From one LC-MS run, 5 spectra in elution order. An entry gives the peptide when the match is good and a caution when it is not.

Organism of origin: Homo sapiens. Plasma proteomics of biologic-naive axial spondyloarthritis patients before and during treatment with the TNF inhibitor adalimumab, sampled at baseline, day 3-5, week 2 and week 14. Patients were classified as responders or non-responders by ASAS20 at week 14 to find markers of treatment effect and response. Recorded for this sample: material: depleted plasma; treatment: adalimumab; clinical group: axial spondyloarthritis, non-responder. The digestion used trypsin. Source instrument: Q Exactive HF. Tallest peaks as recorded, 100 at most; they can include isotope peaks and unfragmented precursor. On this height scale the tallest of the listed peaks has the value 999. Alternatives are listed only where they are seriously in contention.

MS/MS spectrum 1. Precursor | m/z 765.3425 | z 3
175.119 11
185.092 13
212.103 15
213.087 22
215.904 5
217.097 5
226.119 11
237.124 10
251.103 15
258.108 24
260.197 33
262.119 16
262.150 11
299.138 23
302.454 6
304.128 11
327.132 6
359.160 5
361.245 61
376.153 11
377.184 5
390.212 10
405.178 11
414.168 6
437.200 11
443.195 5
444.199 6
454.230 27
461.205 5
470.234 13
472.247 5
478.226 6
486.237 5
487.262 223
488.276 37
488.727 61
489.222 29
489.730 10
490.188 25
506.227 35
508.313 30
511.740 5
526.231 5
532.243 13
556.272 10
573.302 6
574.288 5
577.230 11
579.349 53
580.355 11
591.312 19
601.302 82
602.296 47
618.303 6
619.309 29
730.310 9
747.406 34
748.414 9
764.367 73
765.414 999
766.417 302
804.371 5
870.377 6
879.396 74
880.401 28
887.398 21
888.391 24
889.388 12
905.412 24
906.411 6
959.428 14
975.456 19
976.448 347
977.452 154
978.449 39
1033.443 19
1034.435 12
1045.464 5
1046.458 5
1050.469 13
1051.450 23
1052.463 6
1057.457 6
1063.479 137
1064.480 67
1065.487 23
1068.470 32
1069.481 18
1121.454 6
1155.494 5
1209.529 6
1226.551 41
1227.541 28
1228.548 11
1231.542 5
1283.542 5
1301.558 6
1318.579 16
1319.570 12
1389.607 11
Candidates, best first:
#1 FNKNNEGTYYSPNYN[Deamidated]PQSR | 90%
#2 FNKNNEGTYYSPN[Deamidated]YNPQSR | 5%
The fragments leave the site open.
Calculated monoisotopic mass: 2293.0036 Da; Species: Homo sapiens
Peak labels, taking the likeliest candidate:
175.119  y1
185.092  SP internal
212.103  PN internal
213.087  N[Deamidated]P internal
226.119  PQ internal
251.103  YS internal
262.119  b2
262.150  y2
299.138  YY-CO internal
327.132  YY internal
376.153  YN[Deamidated]P internal
390.212  b3
414.168  YYS internal
444.199  b8-H2O++
470.234  y4-NH3
486.237  b4-H2O
487.262  y4
488.727  y8++
526.231  b9-NH3++
532.243  y9++
602.296  y5
618.303  b5
730.310  b6-NH3
804.371  b7
879.396  y7
880.401  y7 isotope
887.398  b8-H2O
888.391  b8-NH3
889.388  b8-NH3 isotope
905.412  b8
906.411  b8 isotope
959.428  y8-NH3
976.448  y8
977.452  y8 isotope
978.449  y8 2nd isotope
1045.464  y9-H2O
1046.458  y9-NH3
1050.469  b9-H2O
1051.450  b9-NH3
1063.479  y9
1064.480  y9 isotope
1065.487  y9 2nd isotope
1068.470  b9
1069.481  b9 isotope
1209.529  y10-NH3
1226.551  y10
1231.542  b10
1301.558  b11-NH3
1318.579  b11
1389.607  y11

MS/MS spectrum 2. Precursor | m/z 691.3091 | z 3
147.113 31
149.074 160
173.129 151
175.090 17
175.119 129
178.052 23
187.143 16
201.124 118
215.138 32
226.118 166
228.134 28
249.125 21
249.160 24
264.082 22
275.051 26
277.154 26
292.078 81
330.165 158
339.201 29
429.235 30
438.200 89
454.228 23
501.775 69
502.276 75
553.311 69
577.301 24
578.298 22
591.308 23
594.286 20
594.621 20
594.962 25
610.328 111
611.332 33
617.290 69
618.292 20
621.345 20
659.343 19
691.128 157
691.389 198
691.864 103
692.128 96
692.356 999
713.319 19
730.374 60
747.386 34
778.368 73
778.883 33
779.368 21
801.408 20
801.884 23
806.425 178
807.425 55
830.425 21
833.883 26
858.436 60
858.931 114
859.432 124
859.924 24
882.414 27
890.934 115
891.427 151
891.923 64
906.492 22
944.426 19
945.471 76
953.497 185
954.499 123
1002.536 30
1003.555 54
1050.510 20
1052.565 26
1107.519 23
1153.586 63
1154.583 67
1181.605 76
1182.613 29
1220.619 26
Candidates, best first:
#1 MC[Carbamidomethyl]PQLQQYEM[Oxidation]HGPE[Dehydrated]GLR | 35%
Peak labels:
175.119  y1
264.082  a2
277.154  y5++
292.078  b2
339.201  PQL internal
553.311  y5
594.286  y15+++
594.621  y15+++ isotope
610.328  y6
611.332  y6 isotope
713.319  y12-NH3++
747.386  y7
778.368  y13++
830.425  y8-CH4SO
833.883  y14-NH3++
882.414  y15-NH3++
890.934  y15++

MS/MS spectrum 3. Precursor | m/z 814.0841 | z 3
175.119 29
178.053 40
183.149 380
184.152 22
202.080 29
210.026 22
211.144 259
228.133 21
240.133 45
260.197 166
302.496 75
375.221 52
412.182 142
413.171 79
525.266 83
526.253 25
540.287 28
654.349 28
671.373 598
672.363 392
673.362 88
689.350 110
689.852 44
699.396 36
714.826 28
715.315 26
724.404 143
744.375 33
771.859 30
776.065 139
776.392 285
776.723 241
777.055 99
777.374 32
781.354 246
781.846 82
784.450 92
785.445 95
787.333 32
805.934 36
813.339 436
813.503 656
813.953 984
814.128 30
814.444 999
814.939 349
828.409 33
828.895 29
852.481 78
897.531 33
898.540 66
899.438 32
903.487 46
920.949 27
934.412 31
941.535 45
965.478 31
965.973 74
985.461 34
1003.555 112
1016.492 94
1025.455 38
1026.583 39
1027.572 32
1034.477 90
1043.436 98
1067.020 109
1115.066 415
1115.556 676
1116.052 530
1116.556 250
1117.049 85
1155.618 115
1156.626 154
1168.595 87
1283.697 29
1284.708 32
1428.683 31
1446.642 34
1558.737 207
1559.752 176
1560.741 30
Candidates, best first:
#1 LPPTTTC[Carbamidomethyl]QQ[Deamidated]QKEELLPAQ[Deamidated]DIK | 40%
#2 LPPTTTC[Carbamidomethyl]QQQ[Deamidated]KEELLPAQ[Deamidated]DIK | 35%
#3 LPPTTTC[Carbamidomethyl]Q[Deamidated]QQKEELLPAQ[Deamidated]DIK | 20%
The fragments leave the site open.
Species: Homo sapiens
Peak labels, taking the likeliest candidate:
183.149  a2
184.152  a2 isotope
211.144  b2
260.197  y2
375.221  y3
413.171  PAQ[Deamidated]D internal
526.253  PAQ[Deamidated]DI internal
654.349  y6-H2O
672.363  y6
673.362  y6 isotope
771.859  b13++
776.392  y20+++
776.723  y20+++ isotope
777.055  y20+++ 2nd isotope
785.445  y7
828.409  b14++
898.540  y8
899.438  b8
965.973  y16++
1016.492  y17++
1027.572  y9
1067.020  y18++
1115.556  y19++
1116.052  y19++ isotope
1116.556  y19++ 2nd isotope
1117.049  y19++ 3rd isotope
1156.626  y10
1284.708  y11

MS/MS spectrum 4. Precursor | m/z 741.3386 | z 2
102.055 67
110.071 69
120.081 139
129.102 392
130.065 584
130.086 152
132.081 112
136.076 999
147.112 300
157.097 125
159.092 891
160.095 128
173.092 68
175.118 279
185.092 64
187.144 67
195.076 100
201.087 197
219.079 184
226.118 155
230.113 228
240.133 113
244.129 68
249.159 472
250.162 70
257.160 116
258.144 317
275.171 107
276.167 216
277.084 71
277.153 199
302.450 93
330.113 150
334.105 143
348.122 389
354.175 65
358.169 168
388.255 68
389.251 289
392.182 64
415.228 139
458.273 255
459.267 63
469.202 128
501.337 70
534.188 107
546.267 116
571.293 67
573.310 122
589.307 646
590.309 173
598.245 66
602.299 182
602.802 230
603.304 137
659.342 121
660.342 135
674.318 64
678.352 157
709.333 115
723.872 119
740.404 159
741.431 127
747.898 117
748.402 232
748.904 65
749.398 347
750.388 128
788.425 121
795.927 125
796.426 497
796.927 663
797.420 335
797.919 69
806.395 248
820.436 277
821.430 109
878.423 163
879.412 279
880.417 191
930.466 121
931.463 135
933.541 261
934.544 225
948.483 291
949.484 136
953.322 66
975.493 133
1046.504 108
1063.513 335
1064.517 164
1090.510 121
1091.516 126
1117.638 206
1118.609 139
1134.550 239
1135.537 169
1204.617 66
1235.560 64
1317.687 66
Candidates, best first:
#1 AEM[Oxidation]ADQAAAW[Dioxidation]LTR | 90%
Calculated monoisotopic mass: 1480.6616 Da; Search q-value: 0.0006; Species: Homo sapiens
Peak labels:
102.055  imm E
159.092  imm W
160.095  imm W isotope
173.092  a2
175.118  y1
201.087  b2
276.167  y2
330.113  b3-H2O
334.105  M[Oxidation]AD internal
348.122  b3
389.251  y3
534.188  b5
589.307  y4-H2O
590.309  y4-H2O isotope
598.245  b6-CH4SO
660.342  y5-H2O
678.352  y5
749.398  y6
820.436  y7
930.466  y8-H2O
931.463  y8-NH3
948.483  y8
949.484  y8 isotope
1046.504  y9-NH3
1063.513  y9
1064.517  y9 isotope
1134.550  y10

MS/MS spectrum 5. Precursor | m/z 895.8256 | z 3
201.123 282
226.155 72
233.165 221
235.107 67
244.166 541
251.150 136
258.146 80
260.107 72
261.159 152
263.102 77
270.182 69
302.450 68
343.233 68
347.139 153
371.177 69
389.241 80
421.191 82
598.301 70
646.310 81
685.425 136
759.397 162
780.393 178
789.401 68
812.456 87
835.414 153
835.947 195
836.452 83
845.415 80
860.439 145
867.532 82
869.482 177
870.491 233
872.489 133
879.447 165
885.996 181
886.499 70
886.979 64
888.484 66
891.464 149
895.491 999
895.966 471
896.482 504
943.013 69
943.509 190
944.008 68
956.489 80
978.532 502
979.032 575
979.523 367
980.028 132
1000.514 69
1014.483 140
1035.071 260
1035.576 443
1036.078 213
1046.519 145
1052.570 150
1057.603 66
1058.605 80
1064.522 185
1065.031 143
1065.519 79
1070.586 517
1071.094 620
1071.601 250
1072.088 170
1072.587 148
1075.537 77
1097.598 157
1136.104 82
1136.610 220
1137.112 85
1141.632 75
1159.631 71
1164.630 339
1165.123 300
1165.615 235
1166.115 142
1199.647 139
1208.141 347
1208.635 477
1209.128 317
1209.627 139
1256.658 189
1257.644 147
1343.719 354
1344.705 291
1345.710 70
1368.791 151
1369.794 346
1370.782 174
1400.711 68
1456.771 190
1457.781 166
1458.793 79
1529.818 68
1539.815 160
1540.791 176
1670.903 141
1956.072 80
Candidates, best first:
#1 VGLSGMAIADVTLLSGFHALRADLEK selected as M+1 | 99%
Calculated monoisotopic mass: 2683.4367 Da; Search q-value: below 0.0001
Peak labels:
258.146  y2-H2O
260.107  GMA internal
270.182  b3
347.139  SGMA internal
389.241  y3
598.301  b7-H2O
895.491  precursor+++
943.013  y17++
943.509  y17++ isotope
944.008  y17++ 2nd isotope
978.532  y18++
979.032  y18++ isotope
1035.071  y19++
1035.576  y9-NH3
1052.570  y9
1070.586  y20++
1071.094  y20++ isotope
1071.601  y20++ 2nd isotope
1136.104  y21++
1136.610  y21++ isotope
1137.112  y21++ 2nd isotope
1164.630  y22++
1165.123  y22++ isotope
1165.615  y22++ 2nd isotope
1166.115  y22++ 3rd isotope
1199.647  y10
1208.141  y23++
1208.635  y23++ isotope
1209.128  y23++ 2nd isotope
1209.627  y23++ 3rd isotope
1256.658  y11
1343.719  y12
1456.771  y13
1457.781  y13 isotope
1458.793  y13 2nd isotope
1670.903  y15
1956.072  y18